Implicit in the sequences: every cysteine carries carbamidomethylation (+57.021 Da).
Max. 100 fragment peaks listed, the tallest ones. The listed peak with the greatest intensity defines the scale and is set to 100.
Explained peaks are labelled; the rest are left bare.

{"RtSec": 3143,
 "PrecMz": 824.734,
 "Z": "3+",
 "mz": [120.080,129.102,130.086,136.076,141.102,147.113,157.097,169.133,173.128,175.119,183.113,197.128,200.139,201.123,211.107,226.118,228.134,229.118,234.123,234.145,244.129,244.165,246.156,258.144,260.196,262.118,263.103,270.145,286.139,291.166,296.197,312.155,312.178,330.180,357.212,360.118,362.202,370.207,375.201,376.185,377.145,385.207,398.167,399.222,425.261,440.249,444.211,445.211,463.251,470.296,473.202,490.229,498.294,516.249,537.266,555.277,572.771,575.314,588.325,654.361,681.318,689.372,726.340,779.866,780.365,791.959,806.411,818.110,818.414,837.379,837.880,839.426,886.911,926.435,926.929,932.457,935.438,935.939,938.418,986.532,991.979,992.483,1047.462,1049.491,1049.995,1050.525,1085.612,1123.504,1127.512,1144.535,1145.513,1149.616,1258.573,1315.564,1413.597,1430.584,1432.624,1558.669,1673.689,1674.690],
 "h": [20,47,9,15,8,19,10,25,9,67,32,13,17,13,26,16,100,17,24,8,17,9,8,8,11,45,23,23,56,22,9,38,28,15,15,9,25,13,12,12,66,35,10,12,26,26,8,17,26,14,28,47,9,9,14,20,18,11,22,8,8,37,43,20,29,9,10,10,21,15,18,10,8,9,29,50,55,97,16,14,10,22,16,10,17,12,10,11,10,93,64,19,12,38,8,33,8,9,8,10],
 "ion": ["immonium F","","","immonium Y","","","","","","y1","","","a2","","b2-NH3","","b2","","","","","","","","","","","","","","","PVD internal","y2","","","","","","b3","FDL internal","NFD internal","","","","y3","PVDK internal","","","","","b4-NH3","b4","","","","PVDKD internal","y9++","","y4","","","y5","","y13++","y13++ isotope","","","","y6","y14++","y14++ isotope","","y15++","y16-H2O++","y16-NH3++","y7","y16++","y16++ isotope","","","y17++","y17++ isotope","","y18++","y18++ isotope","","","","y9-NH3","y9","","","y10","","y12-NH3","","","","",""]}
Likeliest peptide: INFDLPVDKDGNPDNETYLHR
Reliability: high
PTMs: none; Molecular formula: C108H162N30O37; Calculated monoisotopic mass: 2471.1717 Da; Backbone bonds with an ion: 16 of 20; Order taken from the database: I1-N2, K9-G11, P13-D14

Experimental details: Sample origin: Homo sapiens. Sample conditions: clinical group: histologically normal; time: fetal; material: liver; extract: basic reversed-phase peptide fractionation; method: basic reversed-phase fractionation, LTQ Orbitrap Elite; fraction: 07. Peptides were fragmented with HCD.